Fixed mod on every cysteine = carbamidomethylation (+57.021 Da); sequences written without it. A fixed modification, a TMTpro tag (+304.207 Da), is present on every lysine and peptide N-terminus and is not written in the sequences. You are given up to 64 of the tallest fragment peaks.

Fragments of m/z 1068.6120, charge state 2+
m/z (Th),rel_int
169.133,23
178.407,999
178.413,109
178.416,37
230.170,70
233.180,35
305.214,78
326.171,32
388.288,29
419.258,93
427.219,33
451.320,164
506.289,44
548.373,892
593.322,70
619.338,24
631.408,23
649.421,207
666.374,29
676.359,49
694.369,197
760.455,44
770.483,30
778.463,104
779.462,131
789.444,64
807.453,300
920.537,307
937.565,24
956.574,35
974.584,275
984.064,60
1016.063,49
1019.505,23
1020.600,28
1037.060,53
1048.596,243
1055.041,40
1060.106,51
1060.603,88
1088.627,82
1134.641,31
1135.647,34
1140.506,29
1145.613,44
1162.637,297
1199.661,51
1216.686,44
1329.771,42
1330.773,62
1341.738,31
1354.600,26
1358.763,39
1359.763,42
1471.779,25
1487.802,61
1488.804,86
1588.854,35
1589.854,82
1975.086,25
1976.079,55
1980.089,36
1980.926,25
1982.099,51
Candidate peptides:
1. NSSTIIQNPVETPK 0.99
Mods: only the fixed ones | Chemical formula: C81[13C]14H160N20[15N]4O30 | Precursor mass error: +0.5 ppm | Matched intensity: 70% | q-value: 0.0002 | Measured neutral mass: 2135.209 Da
Labelled peaks:
ion	m/z
intact tag	305.214
internal PVE	326.171
b1	419.258
internal PVET	427.219
y1	451.320
b2	506.289
y2	548.373
b3	593.322
y3-H2O	631.408
y3	649.421
a4	666.374
b4-H2O	676.359
b4	694.369
y4-H2O	760.455
y4	778.463
a5	779.462
b5-H2O	789.444
b5	807.453
b6	920.537
y6-H2O	956.574
y6	974.584
a7	1020.600
b7	1048.596
prec-NH3^2	1060.106
prec-NH3^2 isotope	1060.603
y7	1088.627
a8	1134.641
a8 isotope	1135.647
b8-NH3	1145.613
b8	1162.637
y8-NH3	1199.661
y8	1216.686
y9	1329.771
a10	1330.773
b10-NH3	1341.738
b10	1358.763
b10 isotope	1359.763
b11	1487.802
b11 isotope	1488.804
b12	1588.854

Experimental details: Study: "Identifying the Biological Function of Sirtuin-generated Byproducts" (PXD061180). Sample species: Homo sapiens. The sample: strain: HCT116; material: cell lysate; extract: soluble fraction after 48-58 °C heat gradient; multiplexed treatments: water control, O-acetyl-ADP-ribose, ADP-ribose, nicotinamide, NAD, AMP (1 mM each). Digested with trypsin. Tandem mass spectra were obtained on Orbitrap Fusion Lumos by means of HCD fragmentation.